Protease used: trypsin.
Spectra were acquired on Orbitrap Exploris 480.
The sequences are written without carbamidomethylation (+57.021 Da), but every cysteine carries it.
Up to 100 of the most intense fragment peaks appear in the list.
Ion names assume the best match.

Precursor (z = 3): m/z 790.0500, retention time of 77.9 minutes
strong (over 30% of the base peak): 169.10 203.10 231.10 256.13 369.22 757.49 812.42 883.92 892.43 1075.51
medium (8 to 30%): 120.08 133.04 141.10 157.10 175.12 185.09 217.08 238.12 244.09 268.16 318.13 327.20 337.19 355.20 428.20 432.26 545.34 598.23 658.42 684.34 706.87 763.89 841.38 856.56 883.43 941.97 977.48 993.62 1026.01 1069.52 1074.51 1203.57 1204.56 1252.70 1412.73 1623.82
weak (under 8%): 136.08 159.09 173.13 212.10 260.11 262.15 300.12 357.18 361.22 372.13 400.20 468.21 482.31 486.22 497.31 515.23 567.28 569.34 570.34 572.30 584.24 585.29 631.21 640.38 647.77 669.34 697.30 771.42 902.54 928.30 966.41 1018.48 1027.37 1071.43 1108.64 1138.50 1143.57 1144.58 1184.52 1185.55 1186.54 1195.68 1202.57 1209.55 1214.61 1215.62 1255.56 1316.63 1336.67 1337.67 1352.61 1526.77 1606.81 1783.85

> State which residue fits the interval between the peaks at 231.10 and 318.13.
The gap comes to 87.03. The residue that fits is serine (S), residue mass 87.03.

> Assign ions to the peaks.
| m/z | ion |
|---|---|
| 133.04 | imm. C(cam) |
| 141.10 | internal PA-28 |
| 157.10 | internal SP-28 |
| 169.10 | internal PA |
| 175.12 | y1 |
| 185.09 | internal SP |
| 203.10 | a2 |
| 212.10 | internal PN |
| 217.08 | internal ES |
| 231.10 | b2 |
| 238.12 | internal SPA-18 |
| 256.13 | internal SPA |
| 260.11 | internal VC |
| 262.15 | y2 |
| 268.16 | internal PAV |
| 300.12 | b3-18 |
| 318.13 | b3 |
| 355.20 | internal SPAV |
| 361.22 | y3 |
| 372.13 | internal CPN |
| 428.20 | internal PAVC |
| 432.26 | y4 |
| 468.21 | b5-18 |
| 486.22 | b5 |
| 497.31 | y9^2 |
| 545.34 | y5 |
| 567.28 | b6-18 |
| 585.29 | b6 |
| 631.21 | internal PNCGSD |
| 658.42 | y6 |
| 684.34 | y19^3 |
| 706.87 | y13^2 |
| 757.49 | y7 |
| 763.89 | y14^2 |
| 812.42 | y15^2 |
| 856.56 | y8 |
| 883.43 | y16-18^2 |
| 883.92 | y16-17^2 |
| 892.43 | y16^2 |
| 941.97 | y17^2 |
| 977.48 | y18^2 |
| 993.62 | y9 |
| 1026.01 | y19^2 |
| 1069.52 | y20^2 |
| 1108.64 | y10 |
| 1195.68 | y11 |
| 1252.70 | y12 |
| 1412.73 | y13 |
| 1526.77 | y14 |
| 1623.82 | y15 |
| 1783.85 | y16 |

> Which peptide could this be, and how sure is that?
TESPAVCPNCGSDHVVLLAVSR (confident)
Likely co-fragmented peptide: SSSLQGMDMASLPPR [z=2] - y3 369.22, y4 482.31, y5 569.34, y6 640.38, y7 771.42, y10 1074.51, y11 1202.57